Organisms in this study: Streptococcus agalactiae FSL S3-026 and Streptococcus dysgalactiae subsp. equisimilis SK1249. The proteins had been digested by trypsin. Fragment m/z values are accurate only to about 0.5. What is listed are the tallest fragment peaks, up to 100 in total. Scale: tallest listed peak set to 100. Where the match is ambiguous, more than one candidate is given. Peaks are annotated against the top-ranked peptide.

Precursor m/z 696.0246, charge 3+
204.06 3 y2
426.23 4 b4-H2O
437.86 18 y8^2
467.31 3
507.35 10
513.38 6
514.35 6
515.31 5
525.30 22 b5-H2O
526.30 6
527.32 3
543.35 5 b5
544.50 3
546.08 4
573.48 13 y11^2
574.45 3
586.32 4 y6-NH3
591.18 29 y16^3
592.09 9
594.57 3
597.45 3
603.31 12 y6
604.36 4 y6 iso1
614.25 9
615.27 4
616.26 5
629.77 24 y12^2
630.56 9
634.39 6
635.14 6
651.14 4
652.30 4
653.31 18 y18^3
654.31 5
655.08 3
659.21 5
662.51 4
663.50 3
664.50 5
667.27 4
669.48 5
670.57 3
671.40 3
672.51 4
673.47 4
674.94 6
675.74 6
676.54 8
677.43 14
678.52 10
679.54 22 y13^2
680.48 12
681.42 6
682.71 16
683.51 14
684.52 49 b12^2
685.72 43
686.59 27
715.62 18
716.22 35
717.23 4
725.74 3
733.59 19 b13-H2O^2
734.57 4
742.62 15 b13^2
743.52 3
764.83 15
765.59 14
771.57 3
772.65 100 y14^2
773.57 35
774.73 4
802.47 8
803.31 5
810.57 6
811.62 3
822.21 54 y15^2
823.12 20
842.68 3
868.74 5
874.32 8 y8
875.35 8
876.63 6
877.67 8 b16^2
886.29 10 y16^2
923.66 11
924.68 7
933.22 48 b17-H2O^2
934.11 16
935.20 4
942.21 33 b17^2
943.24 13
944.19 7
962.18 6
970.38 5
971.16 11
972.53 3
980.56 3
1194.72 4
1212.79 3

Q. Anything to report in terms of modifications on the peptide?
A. Nope.

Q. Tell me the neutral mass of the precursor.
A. Subtract 1.00728 from the m/z and multiply the result by 3: 2085.052 Da.

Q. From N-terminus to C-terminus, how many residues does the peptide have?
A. Peptide length = 19 residues.

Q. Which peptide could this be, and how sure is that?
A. EADKVWVLGVDRDQAAEGK, very high, 99%

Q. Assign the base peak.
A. The ion y14^2 accounts for m/z 772.65: the last 14 residues (WVLGVDRDQAAEGK), charge 2+.

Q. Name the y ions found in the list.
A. y2, y6, y8, y11, y12, y13, y14, y15, y16 and y18.

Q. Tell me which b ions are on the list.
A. b5, b12, b13, b16 and b17.

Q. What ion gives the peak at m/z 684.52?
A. m/z 684.52 is due to b12^2, that is, the first 12 residues (EADKVWVLGVDR), charge 2+.